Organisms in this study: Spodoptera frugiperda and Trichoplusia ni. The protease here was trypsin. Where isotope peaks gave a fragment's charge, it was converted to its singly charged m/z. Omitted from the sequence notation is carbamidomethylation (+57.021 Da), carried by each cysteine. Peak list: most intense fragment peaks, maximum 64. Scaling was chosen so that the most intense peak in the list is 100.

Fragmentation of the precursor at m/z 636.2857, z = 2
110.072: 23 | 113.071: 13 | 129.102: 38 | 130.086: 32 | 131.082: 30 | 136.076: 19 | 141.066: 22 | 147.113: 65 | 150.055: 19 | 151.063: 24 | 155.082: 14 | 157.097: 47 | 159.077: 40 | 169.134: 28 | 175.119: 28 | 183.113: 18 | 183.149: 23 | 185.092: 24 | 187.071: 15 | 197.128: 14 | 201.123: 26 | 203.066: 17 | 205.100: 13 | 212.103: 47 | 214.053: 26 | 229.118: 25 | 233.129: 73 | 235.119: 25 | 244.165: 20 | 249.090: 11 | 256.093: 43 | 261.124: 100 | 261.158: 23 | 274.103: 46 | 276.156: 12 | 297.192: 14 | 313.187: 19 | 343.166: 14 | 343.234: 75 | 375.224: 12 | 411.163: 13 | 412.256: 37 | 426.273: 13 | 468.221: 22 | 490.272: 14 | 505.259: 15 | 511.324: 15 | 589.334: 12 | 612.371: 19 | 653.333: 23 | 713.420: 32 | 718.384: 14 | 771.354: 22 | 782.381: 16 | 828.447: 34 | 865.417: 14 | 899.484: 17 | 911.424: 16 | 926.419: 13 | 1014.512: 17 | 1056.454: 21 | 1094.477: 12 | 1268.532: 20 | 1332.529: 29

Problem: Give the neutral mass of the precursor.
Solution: That works out to 1270.557 Da: (m/z − 1.00728) × 2.

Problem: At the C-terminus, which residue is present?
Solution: That is lysine (K).

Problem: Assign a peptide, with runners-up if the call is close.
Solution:
- LDNM[Oxidation]EYM[Oxidation]PVK [secure]

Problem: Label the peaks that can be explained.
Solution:
ion	m/z
y1-18	129.102
y1-17	130.086
Imm-Y	136.076
y1	147.113
a2	201.123
b2	229.118
b3	343.166
y3	343.234
y4-64	426.273
y4	490.272
y5-64	589.334
y5	653.333
y6	782.381
y7-64	865.417
y9-64	1094.477

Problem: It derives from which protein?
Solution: SURF1-like protein (LOC118269221, A0A9R0D523, Spodoptera frugiperda), residues 111 to 120.

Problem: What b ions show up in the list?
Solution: b2 and b3.

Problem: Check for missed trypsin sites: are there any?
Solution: The peptide contains none.

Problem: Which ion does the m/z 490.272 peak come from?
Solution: m/z 490.272 is labelled y4, which refers to the last 4 residues (MPVK), charge 1+.